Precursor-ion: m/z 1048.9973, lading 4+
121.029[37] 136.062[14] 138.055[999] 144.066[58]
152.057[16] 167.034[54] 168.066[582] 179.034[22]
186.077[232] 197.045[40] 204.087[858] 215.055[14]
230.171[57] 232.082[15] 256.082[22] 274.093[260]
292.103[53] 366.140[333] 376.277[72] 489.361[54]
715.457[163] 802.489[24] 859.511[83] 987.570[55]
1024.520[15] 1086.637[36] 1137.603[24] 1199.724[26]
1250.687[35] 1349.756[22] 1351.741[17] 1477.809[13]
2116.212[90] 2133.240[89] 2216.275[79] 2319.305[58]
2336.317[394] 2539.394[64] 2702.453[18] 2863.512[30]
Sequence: [+229.1629]-TQNFTLLVQGSPELK[+229.1629], glycosylated (about 2060 Da of glycan, composition uncertain), 0.90
Measured neutral mass: 4191.960 Da
Matched peaks:
mz,ion
376.277,y1
489.361,y2
715.457,y4
802.489,y5
859.511,y6
987.570,y7
1086.637,y8
1199.724,y9
138.055,ox HexNAc fragment
144.066,ox HexNAc fragment
168.066,ox HexNAc-2H2O
186.077,ox HexNAc-H2O
204.087,ox HexNAc
274.093,ox NeuAc-H2O
292.103,ox NeuAc
366.140,ox HexHexNAc
2133.240,Y0
2336.317,Y1
2539.394,Y2
2863.512,Y4
230.171,tag ion

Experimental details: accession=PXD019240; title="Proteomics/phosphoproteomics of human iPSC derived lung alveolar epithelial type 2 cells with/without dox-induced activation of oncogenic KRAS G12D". The analysed material came from Homo sapiens. Sample details: strain: iPSC line with NKX2-1 GFP and SFTPC tdTomato reporters; material: iPSC-derived alveolar epithelial type 2 cells; genotype: doxycycline-inducible KRAS G12D in AAVS1; extract: phosphopeptide enrichment; tmt mix: doxycycline vs vehicle. Proteolytic enzyme: trypsin. The measurements were made on Q Exactive HF-X. Fragment m/z values are singly charged equivalents where a charge could be assigned, and as recorded otherwise.